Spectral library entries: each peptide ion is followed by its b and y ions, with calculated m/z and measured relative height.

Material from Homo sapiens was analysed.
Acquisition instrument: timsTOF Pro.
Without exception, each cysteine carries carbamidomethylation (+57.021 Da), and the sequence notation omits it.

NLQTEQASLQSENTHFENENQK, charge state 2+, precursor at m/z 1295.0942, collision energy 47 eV
228.134; 100 [b2]
356.193; 98 [b3]
761.342; 49 [y6]
389.214; 27 [y3]
1045.470; 27 [y8]
714.342; 20 [b6]

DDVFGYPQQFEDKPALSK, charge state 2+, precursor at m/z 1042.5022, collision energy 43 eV
1326.564; 100 [b11]
887.483; 97 [y8]
643.414; 92 [y6]
1607.806; 88 [y14]
515.319; 82 [y5]
534.219; 71 [b5]
697.283; 68 [b6]
330.130; 62 [b3]
758.441; 48 [y7]
477.198; 38 [b4]
1387.722; 17 [y12]
1162.610; 15 [y10]

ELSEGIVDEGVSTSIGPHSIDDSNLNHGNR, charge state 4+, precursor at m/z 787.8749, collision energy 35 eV
911.444; 100 [y8]
972.452; 79 [b9]
597.285; 78 [y5]
967.459; 67 [y18++]
516.230; 63 [b5]
788.367; 51 [y14++]
1410.163; 13 [y27++]

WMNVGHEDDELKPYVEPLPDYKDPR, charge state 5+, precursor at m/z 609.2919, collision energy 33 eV
272.172; 100 [y2]
432.170; 52 [b3]
678.357; 51 [y5]
339.682; 45 [y5++]
318.127; 42 [b2]
793.384; 41 [y6]
890.437; 34 [y7]
725.319; 33 [b6]
387.199; 20 [y3]
515.294; 20 [y4]
1100.573; 17 [y9]
1003.521; 16 [y8]

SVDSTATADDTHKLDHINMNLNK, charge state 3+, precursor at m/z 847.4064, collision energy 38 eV
846.450; 100 [y7]
670.361; 90 [y11++]
561.251; 61 [b6]
261.156; 53 [y2]
1026.002; 49 [y18++]
374.240; 44 [y3]
848.363; 42 [b9]
1076.526; 40 [y19++]
847.884; 37 [b16++]
1120.042; 37 [y20++]
939.960; 37 [y16++]
619.323; 30 [y5]
302.135; 29 [b3]
665.299; 25 [b13++]
846.928; 22 [y14++]
389.167; 21 [b4]
1197.553; 21 [b22++]
990.484; 19 [y17++]
983.509; 10 [y8]
1177.556; 9 [y21++]